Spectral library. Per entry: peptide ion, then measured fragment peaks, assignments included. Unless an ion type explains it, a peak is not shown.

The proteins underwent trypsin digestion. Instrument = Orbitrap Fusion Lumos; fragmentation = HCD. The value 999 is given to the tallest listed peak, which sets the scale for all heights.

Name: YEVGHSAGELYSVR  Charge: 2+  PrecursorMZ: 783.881
  110.072|259 Imm-H
  136.076|288 Imm-Y
  167.093|80 internal GH-CO
  175.120|218 y1
  195.088|195 internal GH
  225.099|70 internal HS
  265.119|306 a2
  282.121|56 internal GHS
  293.114|617 b2
  294.157|115 internal VGH
  361.221|100 y3
  524.285|90 y4
  550.780|153 y10-H2O(2+)
  558.269|258 a5
  559.785|359 y10(2+)
  579.291|112 y11-H2O(2+)
  586.264|204 b5
  588.296|256 y11(2+)
  628.825|137 y12-H2O(2+)
  637.369|160 y5
  637.831|369 y12(2+)
  673.296|130 b6
  693.346|78 y13-H2O(2+)
  702.352|71 y13(2+)
  744.334|58 b7
  774.878|239 precursor-H2O(2+)
  823.433|361 y7
  894.470|515 y8
  981.503|999 y9
  1118.562|159 y10
  1175.583|290 y11
  1274.652|98 y12
Match probability: 0.99

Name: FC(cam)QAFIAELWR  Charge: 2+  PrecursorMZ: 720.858
  101.071|240 Imm-Q
  120.081|999 Imm-F
  133.044|98 Imm-C(cam)
  159.092|49 Imm-W
  175.120|276 y1
  200.104|81 internal QA
  280.113|182 a2
  289.098|261 internal C(cam)Q
  308.108|682 b2
  344.173|82 y2-NH3
  347.173|89 internal QAF
  360.135|199 internal C(cam)QA
  361.200|144 y2
  436.167|264 b3
  474.284|232 y3
  479.209|65 a4
  490.178|55 b4-NH3
  507.204|240 b4
  558.306|80 y9-H2O(2+)
  603.328|213 y4
  674.364|806 y5
  787.449|716 y6
  934.517|904 y7
  1005.554|807 y8
  1115.604|57 y9-H2O
  1116.590|180 y9-NH3
  1133.613|671 y9
Match probability: 0.99